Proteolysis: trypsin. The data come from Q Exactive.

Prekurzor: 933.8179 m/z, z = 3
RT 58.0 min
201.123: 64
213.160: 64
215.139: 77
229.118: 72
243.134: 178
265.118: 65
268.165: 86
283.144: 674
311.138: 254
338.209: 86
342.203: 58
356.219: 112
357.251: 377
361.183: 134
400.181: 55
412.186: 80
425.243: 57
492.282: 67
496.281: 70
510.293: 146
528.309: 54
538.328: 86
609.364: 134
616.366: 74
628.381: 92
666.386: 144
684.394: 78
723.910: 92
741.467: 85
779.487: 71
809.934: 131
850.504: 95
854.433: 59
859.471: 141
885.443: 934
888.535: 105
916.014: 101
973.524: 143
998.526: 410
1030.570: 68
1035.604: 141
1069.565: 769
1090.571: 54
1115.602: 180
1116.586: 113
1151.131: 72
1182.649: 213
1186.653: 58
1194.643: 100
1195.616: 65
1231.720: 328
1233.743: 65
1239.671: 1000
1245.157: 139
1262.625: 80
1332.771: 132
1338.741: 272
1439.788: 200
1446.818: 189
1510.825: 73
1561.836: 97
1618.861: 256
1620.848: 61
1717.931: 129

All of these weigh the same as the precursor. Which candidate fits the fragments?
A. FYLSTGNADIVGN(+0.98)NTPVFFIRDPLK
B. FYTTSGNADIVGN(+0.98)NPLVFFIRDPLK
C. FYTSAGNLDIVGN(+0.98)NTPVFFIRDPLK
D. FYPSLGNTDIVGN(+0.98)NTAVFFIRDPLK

C

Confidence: almost certain
Labelled peaks:
* 283.144 = a2+
* 311.138 = b2+
* 342.203 = internal-LDI
* 357.251 = y3+
* 400.181 = internal-GNLD
* 412.186 = b3+
* 616.366 = y10++
* 628.381 = y5+
* 723.910 = y12++
* 741.467 = y6+
* 809.934 = y14++
* 859.471 = y15++
* 888.535 = y7+
* 916.014 = y16++
* 973.524 = y17++
* 1035.604 = y8+
* 1115.602 = y20++
* 1151.131 = y21++
* 1194.643 = y22++
* 1231.720 = y10+
* 1245.157 = y23++
* 1332.771 = y11+
* 1446.818 = y12+
* 1561.836 = y13+
* 1618.861 = y14+
* 1717.931 = y15+